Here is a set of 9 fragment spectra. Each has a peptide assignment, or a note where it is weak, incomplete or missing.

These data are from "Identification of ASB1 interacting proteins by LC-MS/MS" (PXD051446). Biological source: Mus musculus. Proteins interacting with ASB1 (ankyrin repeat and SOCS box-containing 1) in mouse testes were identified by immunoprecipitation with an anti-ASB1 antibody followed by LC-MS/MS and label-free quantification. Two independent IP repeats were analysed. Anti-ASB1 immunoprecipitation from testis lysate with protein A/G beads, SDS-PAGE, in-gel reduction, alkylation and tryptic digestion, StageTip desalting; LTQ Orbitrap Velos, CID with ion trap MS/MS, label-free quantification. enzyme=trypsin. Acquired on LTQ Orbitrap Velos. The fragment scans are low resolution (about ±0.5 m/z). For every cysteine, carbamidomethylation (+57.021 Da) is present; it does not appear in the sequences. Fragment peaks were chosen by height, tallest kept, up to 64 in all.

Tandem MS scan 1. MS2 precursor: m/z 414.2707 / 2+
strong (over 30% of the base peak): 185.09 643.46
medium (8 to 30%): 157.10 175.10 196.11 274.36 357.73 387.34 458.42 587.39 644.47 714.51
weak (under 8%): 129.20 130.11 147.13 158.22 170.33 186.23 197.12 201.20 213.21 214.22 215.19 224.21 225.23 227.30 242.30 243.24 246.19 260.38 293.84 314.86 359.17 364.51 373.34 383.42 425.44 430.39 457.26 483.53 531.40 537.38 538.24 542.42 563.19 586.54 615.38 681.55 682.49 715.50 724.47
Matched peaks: 643.46 -> y6 | 185.09 -> b2 | 644.47 -> y6 13C | 157.10 -> a2 | 458.42 -> y4 | 586.54 -> y5 | 224.21 -> b3-18 | 483.53 -> b5 | 681.55 -> b7 | 293.84 -> y5^2
Hits: {"SPGKLVVK": "98%"}
Calculated monoisotopic mass: 826.5276 Da | Error: -1.0 ppm | Cleavages seen: 5 of 7 | Taxon: Mus musculus

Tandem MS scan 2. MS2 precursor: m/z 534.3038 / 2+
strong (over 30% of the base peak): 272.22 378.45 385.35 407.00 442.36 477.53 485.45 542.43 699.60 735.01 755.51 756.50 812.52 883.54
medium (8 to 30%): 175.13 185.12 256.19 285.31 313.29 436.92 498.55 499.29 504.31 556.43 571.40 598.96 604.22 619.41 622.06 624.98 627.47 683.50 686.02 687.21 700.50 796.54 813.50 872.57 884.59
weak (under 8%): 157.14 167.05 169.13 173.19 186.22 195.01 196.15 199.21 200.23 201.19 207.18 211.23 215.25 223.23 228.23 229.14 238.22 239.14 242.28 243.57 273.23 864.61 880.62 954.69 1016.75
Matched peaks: 442.36 -> y8^2 | 755.51 -> y6 | 378.45 -> y6^2 | 883.54 -> y8 | 812.52 -> y7 | 272.22 -> y2 | 756.50 -> y6 13C | 407.00 -> y7^2 | 385.35 -> y3 | 884.59 -> y8 13C | 571.40 -> y4 | 796.54 -> b8 | 813.50 -> y7 13C | 185.12 -> b2 | 313.29 -> b4 | 256.19 -> b3 | 683.50 -> b7 | 175.13 -> y1 | 285.31 -> a4 | 954.69 -> y9 | 238.22 -> b3-18 | 228.23 -> a3
Hits: {"LAAGPSWIPR": "99%"}
Calculated monoisotopic mass: 1066.5924 Da | Error: +0.6 ppm | Cleavages seen: 8 of 9 | Taxon: Mus musculus

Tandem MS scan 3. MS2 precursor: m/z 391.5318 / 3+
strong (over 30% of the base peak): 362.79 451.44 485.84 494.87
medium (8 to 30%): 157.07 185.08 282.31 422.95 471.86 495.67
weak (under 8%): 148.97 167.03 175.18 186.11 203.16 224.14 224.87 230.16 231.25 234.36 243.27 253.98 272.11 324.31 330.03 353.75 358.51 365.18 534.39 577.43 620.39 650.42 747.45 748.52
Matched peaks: 494.87 -> y10^2 | 362.79 -> y11^3 | 485.84 -> y10-18^2 | 451.44 -> y9^2 or b10^2 | 422.95 -> y8^2 | 185.08 -> b2 | 282.31 -> y8^3 or b7-17^2 | 157.07 -> a2 or y1-18 | 534.39 -> y11-18^2 | 365.18 -> y7-18^2 | 175.18 -> y1 | 747.45 -> y7 | 650.42 -> y6
Hits: {"SPSGPPGSHPPR": "99%"}
Calculated monoisotopic mass: 1171.5734 Da | Error: +0.1 ppm | Cleavages seen: 6 of 11 | Taxon: Mus musculus

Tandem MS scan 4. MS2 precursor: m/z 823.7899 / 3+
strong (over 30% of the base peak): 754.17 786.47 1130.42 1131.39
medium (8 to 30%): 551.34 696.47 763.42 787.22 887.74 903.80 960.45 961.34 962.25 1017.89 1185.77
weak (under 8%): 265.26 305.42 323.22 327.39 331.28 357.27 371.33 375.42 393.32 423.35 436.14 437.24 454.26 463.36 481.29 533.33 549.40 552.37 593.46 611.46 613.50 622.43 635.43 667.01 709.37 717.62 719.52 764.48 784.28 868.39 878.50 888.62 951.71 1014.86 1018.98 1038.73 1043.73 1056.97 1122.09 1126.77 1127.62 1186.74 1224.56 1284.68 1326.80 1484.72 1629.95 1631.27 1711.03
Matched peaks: 786.47 -> y22^3 | 1130.42 -> y21^2 | 754.17 -> y21^3 | 961.34 -> y18^2 | 1185.77 -> y11 | 551.34 -> y5 | 887.74 -> y17^2 | 960.45 -> b18^2 | 696.47 -> b6 | 1017.89 -> y19^2 | 593.46 -> y11^2 | 622.43 -> y6 | 552.37 -> y5 13C | 878.50 -> y17-18^2 | 717.62 -> y7-18 | 1186.74 -> y11 13C | 454.26 -> y4 | 549.40 -> b5 | 533.33 -> y5-18 | 357.27 -> y3 | 1629.95 -> y15 | 1284.68 -> b12
Hits: {"LPPQLFGSPFSLPSEHLAPPPLK": "99%"}
Calculated monoisotopic mass: 2468.3468 Da | Error: +0.4 ppm | Cleavages seen: 11 of 22 | Taxon: Mus musculus

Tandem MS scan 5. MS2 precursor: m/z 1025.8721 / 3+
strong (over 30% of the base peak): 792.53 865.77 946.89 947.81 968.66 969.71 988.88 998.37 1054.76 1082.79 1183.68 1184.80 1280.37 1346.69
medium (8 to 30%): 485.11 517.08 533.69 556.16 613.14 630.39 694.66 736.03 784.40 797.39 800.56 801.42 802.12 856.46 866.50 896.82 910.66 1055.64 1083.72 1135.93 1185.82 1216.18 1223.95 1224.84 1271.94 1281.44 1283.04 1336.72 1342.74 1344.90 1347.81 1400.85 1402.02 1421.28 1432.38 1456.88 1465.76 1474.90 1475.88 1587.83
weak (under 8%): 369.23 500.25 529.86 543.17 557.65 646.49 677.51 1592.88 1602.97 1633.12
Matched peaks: 968.66 -> y8 | 1183.68 -> y10 | 1054.76 -> b18^2 | 1346.69 -> y11 | 946.89 -> b16^2 | 1082.79 -> y9 | 969.71 -> y8 13C | 865.77 -> b15^2 | 1184.80 -> y10 13C | 1280.37 -> b22^2 | 792.53 -> b14-18^2 | 1347.81 -> y11 13C | 1344.90 -> b23^2 | 1083.72 -> y9 13C | 736.03 -> b13-18^2 or b19^3 | 1474.90 -> y12 | 856.46 -> b15-18^2 | 910.66 -> b8-18 | 694.66 -> b12^2 | 1223.95 -> b21^2 | 1475.88 -> y12 13C | 630.39 -> y5 | 1587.83 -> y13 | 485.11 -> y8^2 | 500.25 -> y4-17 | 557.65 -> b5
Hits: {"KKTQAEIEQEMATLQYTNPQLLEQLK": "90%"}
Calculated monoisotopic mass: 3074.5958 Da | Error: -0.4 ppm | Cleavages seen: 11 of 25 | Taxon: Mus musculus

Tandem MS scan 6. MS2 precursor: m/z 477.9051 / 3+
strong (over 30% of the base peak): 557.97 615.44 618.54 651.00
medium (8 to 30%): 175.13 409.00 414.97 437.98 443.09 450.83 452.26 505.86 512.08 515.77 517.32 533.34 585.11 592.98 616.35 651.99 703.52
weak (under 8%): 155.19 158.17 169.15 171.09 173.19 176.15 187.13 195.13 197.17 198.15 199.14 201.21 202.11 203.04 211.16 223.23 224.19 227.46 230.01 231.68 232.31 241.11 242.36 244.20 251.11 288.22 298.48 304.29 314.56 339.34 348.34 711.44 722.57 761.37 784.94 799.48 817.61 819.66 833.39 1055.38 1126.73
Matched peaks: 557.97 -> y9^2 | 615.44 -> y10^2 | 651.00 -> y11^2 | 409.00 -> y6^2 | 175.13 -> y1 | 703.52 -> y5 | 288.22 -> y4^2 | 203.04 -> b2 | 711.44 -> b7-18 | 799.48 -> y6-17
Hits: {"MANDAILQERDR": "99%"}
Calculated monoisotopic mass: 1430.6936 Da | Error: -0.1 ppm | Cleavages seen: 7 of 11 | Taxon: Mus musculus

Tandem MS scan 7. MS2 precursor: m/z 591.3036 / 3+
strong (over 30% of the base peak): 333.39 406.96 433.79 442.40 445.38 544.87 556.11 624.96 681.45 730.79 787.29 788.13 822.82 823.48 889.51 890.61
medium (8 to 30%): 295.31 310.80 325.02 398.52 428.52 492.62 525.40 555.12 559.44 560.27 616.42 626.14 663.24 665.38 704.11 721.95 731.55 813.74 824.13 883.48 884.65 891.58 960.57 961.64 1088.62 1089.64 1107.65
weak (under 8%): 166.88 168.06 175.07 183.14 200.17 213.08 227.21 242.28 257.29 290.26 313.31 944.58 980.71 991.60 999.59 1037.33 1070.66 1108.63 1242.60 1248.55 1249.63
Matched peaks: 445.38 -> y8^2 | 889.51 -> y8 | 822.82 -> y15^2 | 442.40 -> b8^2 | 787.29 -> y14^2 | 890.61 -> y8 13C | 333.39 -> b6^2 | 406.96 -> b7^2 | 525.40 -> y14^3 | 665.38 -> b6 | 883.48 -> b8 | 960.57 -> y9 | 813.74 -> b15^2 or y15-18^2 | 663.24 -> y6 | 555.12 -> b10^2 | 884.65 -> b8 13C | 704.11 -> b13-18^2 | 961.64 -> y9 13C | 1107.65 -> y10 | 295.31 -> b8^3 | 1108.63 -> y10 13C | 200.17 -> b2 | 183.14 -> b2-17 | 980.71 -> b9
Hits: {"KASQLHFAPEDSLNSK": "99%"}
Calculated monoisotopic mass: 1770.8901 Da | Error: -0.6 ppm | Cleavages seen: 7 of 15 | Taxon: Mus musculus

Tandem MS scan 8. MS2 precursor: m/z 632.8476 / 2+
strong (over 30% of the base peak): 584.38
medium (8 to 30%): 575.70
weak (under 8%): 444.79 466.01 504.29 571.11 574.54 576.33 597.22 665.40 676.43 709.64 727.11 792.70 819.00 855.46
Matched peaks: 584.38 -> y6 or b5
Hits: {"RRPSSPAPGPSR": "60%", "other": "40%"}

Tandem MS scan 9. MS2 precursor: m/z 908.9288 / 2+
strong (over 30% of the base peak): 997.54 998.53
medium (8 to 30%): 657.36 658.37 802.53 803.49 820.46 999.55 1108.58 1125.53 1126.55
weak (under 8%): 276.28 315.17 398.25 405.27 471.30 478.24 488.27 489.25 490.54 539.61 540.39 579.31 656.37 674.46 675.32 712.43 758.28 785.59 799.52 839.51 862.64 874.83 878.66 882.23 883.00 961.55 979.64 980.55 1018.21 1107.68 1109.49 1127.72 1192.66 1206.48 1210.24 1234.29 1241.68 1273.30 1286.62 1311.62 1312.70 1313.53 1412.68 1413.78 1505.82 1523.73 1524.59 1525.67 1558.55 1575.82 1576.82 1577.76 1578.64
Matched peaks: 997.54 -> y9 | 998.53 -> y9 13C | 1125.53 -> y10 | 1126.55 -> y10 13C | 820.46 -> b6 | 802.53 -> b6-18 | 1108.58 -> y10-17 | 1311.62 -> y11 | 1312.70 -> y11 13C | 674.46 -> b5-18 | 489.25 -> b4-17 | 1107.68 -> y10-18 | 712.43 -> y6 | 799.52 -> y7 | 1575.82 -> y13 | 1412.68 -> y12 | 1109.49 -> y10-17 13C | 405.27 -> b3 | 1413.78 -> y12 13C | 656.37 -> y11^2 | 276.28 -> y2 | 1576.82 -> y13 13C | 979.64 -> y9-18 | 1523.73 -> b13-18 | 1524.59 -> b13-18 13C | 488.27 -> b4-18 | 1192.66 -> b10
Hits: {"QLYTWQPTSSFSDTR": "99%"}
Calculated monoisotopic mass: 1815.8428 Da | Error: +0.1 ppm | Cleavages seen: 9 of 14 | Taxon: Mus musculus